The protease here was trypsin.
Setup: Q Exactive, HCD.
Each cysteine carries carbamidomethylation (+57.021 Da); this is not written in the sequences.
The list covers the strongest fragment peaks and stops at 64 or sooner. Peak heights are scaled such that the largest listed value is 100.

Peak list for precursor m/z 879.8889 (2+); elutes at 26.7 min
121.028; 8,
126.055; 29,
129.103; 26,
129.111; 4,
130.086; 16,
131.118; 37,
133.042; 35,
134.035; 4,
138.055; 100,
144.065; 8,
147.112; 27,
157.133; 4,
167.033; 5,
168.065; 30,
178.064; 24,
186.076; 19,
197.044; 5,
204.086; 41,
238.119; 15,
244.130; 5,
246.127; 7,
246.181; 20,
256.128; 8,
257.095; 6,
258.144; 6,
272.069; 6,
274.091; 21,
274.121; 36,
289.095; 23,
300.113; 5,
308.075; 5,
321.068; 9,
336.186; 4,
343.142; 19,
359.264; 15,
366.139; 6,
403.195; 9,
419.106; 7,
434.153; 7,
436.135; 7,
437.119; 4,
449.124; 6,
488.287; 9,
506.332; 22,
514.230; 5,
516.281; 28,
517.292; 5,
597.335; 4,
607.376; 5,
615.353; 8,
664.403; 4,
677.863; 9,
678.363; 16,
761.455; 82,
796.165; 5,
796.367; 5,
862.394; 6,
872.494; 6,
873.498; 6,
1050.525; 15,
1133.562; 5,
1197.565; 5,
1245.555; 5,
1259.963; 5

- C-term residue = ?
  The residue is lysine (K).

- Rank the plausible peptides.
  LCCQM[Oxidation]CEPGTFLVK
How sure: 0.99

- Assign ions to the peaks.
  129.103 = y1-H2O | 130.086 = y1-NH3 | 133.042 = Imm-C(cam) | 147.112 = y1 | 238.119 = PGT-H2O internal | 246.127 = a2 | 246.181 = y2 | 256.128 = PGT internal | 274.121 = b2 | 359.264 = y3 | 403.195 = PGTF internal | 434.153 = b3 | 449.124 = CCQ internal | 506.332 = y4 | 516.281 = PGTFL internal | 607.376 = y5 | 615.353 = PGTFLV internal | 664.403 = y6 | 761.455 = y7 | 1050.525 = y9 | 1133.562 = y10-CH4SO | 1197.565 = y10

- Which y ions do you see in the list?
  y1, y2, y3, y4, y5, y6, y7, y9 and y10.

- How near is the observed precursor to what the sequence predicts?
  That is an error of +1.3 ppm, since the calculated m/z is 879.8877.

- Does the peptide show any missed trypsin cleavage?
  No site was missed.

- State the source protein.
  CD27 antigen (CD27, P26842), residues 38 to 51.